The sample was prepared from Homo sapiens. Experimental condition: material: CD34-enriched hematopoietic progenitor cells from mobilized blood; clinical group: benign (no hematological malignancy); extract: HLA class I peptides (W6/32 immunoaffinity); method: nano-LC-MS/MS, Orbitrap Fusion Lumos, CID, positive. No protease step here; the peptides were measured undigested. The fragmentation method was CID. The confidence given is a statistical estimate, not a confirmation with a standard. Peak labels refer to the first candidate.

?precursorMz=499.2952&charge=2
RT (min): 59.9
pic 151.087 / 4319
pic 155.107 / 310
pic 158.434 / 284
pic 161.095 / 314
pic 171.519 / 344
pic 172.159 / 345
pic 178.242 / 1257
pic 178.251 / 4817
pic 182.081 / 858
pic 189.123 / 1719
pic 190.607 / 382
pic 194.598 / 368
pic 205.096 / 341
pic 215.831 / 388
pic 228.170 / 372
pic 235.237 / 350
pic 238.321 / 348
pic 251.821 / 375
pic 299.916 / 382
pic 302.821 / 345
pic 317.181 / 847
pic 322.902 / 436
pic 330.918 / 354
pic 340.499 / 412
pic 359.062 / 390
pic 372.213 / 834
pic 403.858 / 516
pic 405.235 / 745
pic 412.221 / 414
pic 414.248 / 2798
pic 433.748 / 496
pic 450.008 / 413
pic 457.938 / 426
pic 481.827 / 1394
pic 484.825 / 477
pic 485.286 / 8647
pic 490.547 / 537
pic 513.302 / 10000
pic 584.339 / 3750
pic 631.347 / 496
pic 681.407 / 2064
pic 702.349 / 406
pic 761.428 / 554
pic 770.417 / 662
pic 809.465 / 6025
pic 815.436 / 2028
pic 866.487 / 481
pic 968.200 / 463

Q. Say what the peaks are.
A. 189.123 [y2 +GL] | 317.181 [y3 +Q] | 513.302 [y5 +PV] | 584.339 [y6 +A] | 770.417 [y7 +W] | 228.170 [b2 +KV] | 414.248 [b3 +W] | 485.286 [b4 +A] | 681.407 [b6 +PV] | 809.465 [b7 +Q] | 405.235 [b7^2] | 866.487 [b8 +G] | 433.748 [b8^2]

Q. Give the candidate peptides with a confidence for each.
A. KVWAPVQGL (99%)

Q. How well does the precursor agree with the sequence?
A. The expected m/z is 499.2951, making the error +0.2 ppm.

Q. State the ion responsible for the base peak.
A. The identity of the m/z 513.302 peak is y5: the last 5 residues (PVQGL), charge 1+.